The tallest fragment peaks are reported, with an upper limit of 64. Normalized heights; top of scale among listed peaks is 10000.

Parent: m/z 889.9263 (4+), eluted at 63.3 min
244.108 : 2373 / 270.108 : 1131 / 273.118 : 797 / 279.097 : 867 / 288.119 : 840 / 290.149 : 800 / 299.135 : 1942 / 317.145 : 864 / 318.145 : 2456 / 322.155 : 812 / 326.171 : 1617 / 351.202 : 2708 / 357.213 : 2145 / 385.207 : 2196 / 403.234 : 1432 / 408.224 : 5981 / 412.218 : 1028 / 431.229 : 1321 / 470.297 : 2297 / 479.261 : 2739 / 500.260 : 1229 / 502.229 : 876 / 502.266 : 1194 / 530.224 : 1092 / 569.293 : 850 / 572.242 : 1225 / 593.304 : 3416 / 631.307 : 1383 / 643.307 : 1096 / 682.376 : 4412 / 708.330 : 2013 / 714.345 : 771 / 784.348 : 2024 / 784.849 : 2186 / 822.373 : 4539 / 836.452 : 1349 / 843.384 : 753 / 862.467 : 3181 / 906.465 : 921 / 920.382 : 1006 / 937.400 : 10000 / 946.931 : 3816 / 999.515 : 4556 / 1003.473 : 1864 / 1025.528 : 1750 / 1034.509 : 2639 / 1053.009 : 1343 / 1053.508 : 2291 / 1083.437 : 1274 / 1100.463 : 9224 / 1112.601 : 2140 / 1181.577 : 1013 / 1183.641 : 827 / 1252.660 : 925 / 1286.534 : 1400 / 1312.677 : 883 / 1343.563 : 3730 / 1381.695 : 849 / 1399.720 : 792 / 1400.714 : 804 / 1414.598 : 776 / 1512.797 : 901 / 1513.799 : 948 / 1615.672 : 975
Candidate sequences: {"LKDLPDPGYIAESLSQTINSAGWYDNDNAGFGK": "99%"}
Modified residues: none
Formula: C158H234N40O54
Calculated mass: 3555.6794 Da
Mass error: -0.9 ppm
Intensity explained: 73%
Bond coverage: 22 of 32
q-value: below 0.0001
Organism: Aliivibrio salmonicida
Precursor neutral mass: 3555.676 Da
Marked peaks: {"y9": 937.400, "y10": 1100.463, "y4": 408.224, "b9": 999.515, "y8": 822.373, "b6": 682.376, "y12": 1343.563, "y6": 593.304, "y5": 479.261, "y3": 351.202, "internal-PGY": 318.145, "internal-GW": 244.108, "b4": 470.297, "b3": 357.213, "b10": 1112.601, "y7": 708.330, "internal-SQT-H2O": 299.135, "internal-DLP": 326.171, "y11": 1286.534, "internal-PGYIAE": 631.307, "b8": 836.452, "internal-PGYI": 431.229, "y10-NH3": 1083.437, "b9++": 500.260, "internal-PGYIA": 502.266, "internal-DPG": 270.108, "internal-PDPGYI": 643.307, "internal-PDPGY": 530.224, "y9-NH3": 920.382, "y15": 1615.672, "b14 isotope": 1513.799, "b14": 1512.797, "b12": 1312.677, "internal-YD": 279.097, "internal-SQT": 317.145, "b13-H2O": 1381.695, "internal-AES": 288.119, "b11": 1183.641, "b13 isotope": 1400.714, "internal-NSA": 273.118, "b13": 1399.720, "y13": 1414.598}

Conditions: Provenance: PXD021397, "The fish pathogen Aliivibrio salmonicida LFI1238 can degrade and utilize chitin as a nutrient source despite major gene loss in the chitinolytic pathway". Taxonomy: Aliivibrio salmonicida LFI1238. Sample conditions: strain: LFI1238; medium: minimal medium with 1% beta-chitin as sole carbon source; time: mid-exponential phase. The proteins underwent trypsin digestion. The mass spectrometer used was Q Exactive, with HCD as the fragmentation method.